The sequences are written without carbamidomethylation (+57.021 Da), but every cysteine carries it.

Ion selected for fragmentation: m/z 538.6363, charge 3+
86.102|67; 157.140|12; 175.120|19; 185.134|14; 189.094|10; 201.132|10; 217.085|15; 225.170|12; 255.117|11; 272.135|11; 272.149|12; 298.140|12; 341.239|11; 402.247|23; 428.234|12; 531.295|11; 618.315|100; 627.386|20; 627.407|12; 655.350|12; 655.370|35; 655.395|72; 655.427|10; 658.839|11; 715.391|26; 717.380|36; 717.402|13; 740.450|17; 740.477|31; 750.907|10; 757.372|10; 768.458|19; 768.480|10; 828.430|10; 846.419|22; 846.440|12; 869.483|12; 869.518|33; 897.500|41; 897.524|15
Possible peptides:
  RIALGSGLEVSEINR | high, 99%
Formula: C68H120N22O23 | Theoretical neutral mass: 1612.8897 Da | Precursor error: -1.6 ppm | Source protein: Signal recognition particle protein (ffh, P56005) | Position in protein: 394-408 | Order not shown by the fragments: R1-A3, L4-G7, I13-N14
Interpreted peaks:
86.102|67 none; 157.140|12 none; 175.120|19 y1; 185.134|14 none; 189.094|10 none; 201.132|10 none; 217.085|15 none; 225.170|12 none; 255.117|11 none; 272.135|11 y2-NH3; 272.149|12 none; 298.140|12 none; 341.239|11 b3; 402.247|23 y3; 428.234|12 none; 531.295|11 y4; 618.315|100 y5; 627.386|20 none; 627.407|12 a7; 655.350|12 none; 655.370|35 none; 655.395|72 b7; 655.427|10 none; 658.839|11 none; 715.391|26 none; 717.380|36 none; 717.402|13 y6; 740.450|17 none; 740.477|31 a8; 750.907|10 none; 757.372|10 none; 768.458|19 none; 768.480|10 b8; 828.430|10 y7-H2O; 846.419|22 none; 846.440|12 y7; 869.483|12 none; 869.518|33 a9; 897.500|41 none; 897.524|15 b9

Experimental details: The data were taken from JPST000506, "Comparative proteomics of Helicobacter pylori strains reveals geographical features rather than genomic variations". Conditions of this sample: organism: Helicobacter pylori. The digestion used trypsin.